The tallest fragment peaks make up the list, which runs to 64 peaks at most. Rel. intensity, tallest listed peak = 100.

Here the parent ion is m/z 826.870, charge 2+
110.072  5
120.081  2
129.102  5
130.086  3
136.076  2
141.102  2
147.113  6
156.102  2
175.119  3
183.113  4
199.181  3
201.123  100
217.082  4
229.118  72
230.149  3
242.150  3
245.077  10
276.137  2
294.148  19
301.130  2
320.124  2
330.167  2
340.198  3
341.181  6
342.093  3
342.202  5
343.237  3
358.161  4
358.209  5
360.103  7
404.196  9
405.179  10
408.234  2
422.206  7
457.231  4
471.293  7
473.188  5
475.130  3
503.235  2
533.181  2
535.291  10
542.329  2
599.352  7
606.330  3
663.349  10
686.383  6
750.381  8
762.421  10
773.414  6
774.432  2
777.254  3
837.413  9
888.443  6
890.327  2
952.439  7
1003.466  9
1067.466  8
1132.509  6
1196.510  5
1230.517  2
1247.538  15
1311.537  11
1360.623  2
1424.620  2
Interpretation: DIIDEDDSSGALQM[Oxidation]K
Match confidence: likely, 75%
Competing matches: DIIDEDDSSAGLQM[Oxidation]K - unlikely, 25%
Observed mass: 1651.725 Da
Peak annotations, assuming the first:
129.102: y1-18
130.086: y1-17
147.113: y1
201.123: a2
217.082: DE-28 internal
229.118: b2
230.149: y2-64
242.150: LQ internal
245.077: DE internal
276.137: y2-18
294.148: y2
342.093: DED-18 internal
342.202: b3
358.161: IDE internal
358.209: y3-64
360.103: DED internal
404.196: y3-18
405.179: y3-17
422.206: y3
457.231: b4
471.293: y4-64
473.188: IDED internal
475.130: DEDD internal
535.291: y4
542.329: y5-64
599.352: y6-64
606.330: y5
663.349: y6
686.383: y7-64
750.381: y7
773.414: y8-64
837.413: y8
888.443: y9-64
952.439: y9
1003.466: y10-64
1067.466: y10
1132.509: y11-64
1196.510: y11
1247.538: y12-64
1311.537: y12
1360.623: y13-64
1424.620: y13

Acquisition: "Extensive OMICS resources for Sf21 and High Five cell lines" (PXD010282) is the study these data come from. The study's record names Spodoptera frugiperda and Trichoplusia ni. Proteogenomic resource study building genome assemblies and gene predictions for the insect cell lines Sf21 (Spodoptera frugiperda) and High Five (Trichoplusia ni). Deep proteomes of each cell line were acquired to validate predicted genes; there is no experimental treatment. The sample: strain: Sf21; material: cells; extract: tryptic peptides, high pH reversed-phase prefractionated; method: MaxQuant Andromeda peak list, HCD FTMS. Digest: trypsin. Peaks come from MaxQuant's processed lists, in which most multiply charged fragments are given as 1+.